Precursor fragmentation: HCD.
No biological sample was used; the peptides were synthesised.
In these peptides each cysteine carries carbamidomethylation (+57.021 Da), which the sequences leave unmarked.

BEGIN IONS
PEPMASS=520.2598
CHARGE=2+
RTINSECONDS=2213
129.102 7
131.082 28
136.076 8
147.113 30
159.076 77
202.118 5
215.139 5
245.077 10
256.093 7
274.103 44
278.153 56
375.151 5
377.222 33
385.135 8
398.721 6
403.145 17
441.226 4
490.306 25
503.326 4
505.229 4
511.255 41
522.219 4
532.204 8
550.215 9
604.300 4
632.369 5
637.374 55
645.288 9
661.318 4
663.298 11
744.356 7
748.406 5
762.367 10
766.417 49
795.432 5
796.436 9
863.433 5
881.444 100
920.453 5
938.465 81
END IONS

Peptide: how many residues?
Its length is 9 residues.

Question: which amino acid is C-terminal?
K (lysine).

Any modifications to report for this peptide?
No.

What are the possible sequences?
TGDEFLVMK [secure, 99%]

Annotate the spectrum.
y1-18 129.102, a2 131.082, y1 147.113, b2 159.076, internal DE 245.077, b3-18 256.093, b3 274.103, y2 278.153, a4 375.151, y3 377.222, b4-18 385.135, b4 403.145, y7(2+) 441.226, y4 490.306, internal DEFL 505.229, p-18(2+) 511.255, a5 522.219, b5-18 532.204, b5 550.215, y5 637.374, b6-18 645.288, b6 663.298, b7-18 744.356, y6-18 748.406, b7 762.367, y6 766.417, y7-18 863.433, y7 881.444, y8-18 920.453, y8 938.465

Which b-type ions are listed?
b2, b3, b4, b5, b6 and b7.

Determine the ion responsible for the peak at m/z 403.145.
It is b4 at m/z 403.145: the first 4 residues (TGDE), charge 1+.

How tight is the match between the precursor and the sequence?
Computed m/z 520.2601, giving -0.5 ppm error.

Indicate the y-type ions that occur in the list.
y1, y2, y3, y4, y5, y6, y7 and y8.